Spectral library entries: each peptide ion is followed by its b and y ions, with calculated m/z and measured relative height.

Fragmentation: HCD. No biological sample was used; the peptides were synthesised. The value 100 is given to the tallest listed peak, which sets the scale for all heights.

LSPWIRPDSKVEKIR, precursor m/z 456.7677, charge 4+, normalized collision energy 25
201.123	16	b2
322.708	1	y5^2
430.272	11	y7^2
447.605	3	y11^3
509.632	6	y12^3
536.311	2	y9^2
541.982	100	y13^3
545.341	2	y4
570.993	21	y14^3
670.904	2	y11^2
763.944	2	y12^2

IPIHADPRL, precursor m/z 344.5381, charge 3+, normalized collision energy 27
211.144	3	b2
354.693	27	y6^2
385.256	100	y3
411.235	4	y7^2
459.761	15	y8^2
500.283	1	y4
571.320	5	y5
708.379	8	y6

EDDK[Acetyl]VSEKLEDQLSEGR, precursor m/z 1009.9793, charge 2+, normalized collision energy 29
175.119	11	y1
232.140	34	y2
361.183	12	y3
448.215	40	y4
530.209	63	b4
561.299	16	y5
587.807	4	y10^2
629.278	31	b5
689.358	85	y6
695.844	9	y12^2
716.310	3	b6
745.378	16	y13^2
804.385	38	y7
830.431	53	y14^2
845.352	3	b7
887.945	44	y15^2
933.427	59	y8
945.458	4	y16^2
973.447	4	b8
1046.511	73	y9
1086.531	17	b9
1174.606	57	y10
1215.574	8	b10
1303.649	22	y11
1330.601	21	b11
1390.681	100	y12
1489.749	28	y13

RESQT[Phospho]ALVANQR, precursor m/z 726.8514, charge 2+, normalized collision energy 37
175.119	68	y1
286.151	40	b2
303.178	17	y2
417.220	12	y3
488.258	37	y4
501.242	11	b4
584.280	79	y10^2
587.326	20	y5
700.410	24	y6
771.447	100	y7

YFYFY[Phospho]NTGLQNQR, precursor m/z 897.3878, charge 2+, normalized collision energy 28
175.119	12	y1
303.178	12	y2
311.139	100	b2
417.220	32	y3
474.202	34	b3
545.279	34	y4
587.256	2	y9^2
621.271	5	b4
658.363	13	y5
660.790	13	y10^2
715.385	62	y6
742.322	25	y11^2
815.856	2	y12^2
816.432	37	y7
864.300	5	b5
930.475	61	y8
978.343	2	b6
1079.391	3	b7
1173.505	74	y9
1320.573	67	y10
1483.637	37	y11

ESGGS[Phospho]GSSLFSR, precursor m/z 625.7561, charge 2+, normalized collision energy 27
175.119	25	y1
217.082	15	b2
262.151	66	y2
409.219	100	y3
517.719	7	y10^2
522.303	36	y4
561.235	14	y11^2
609.336	83	y5
696.367	49	y6
753.389	39	y7
920.387	9	y8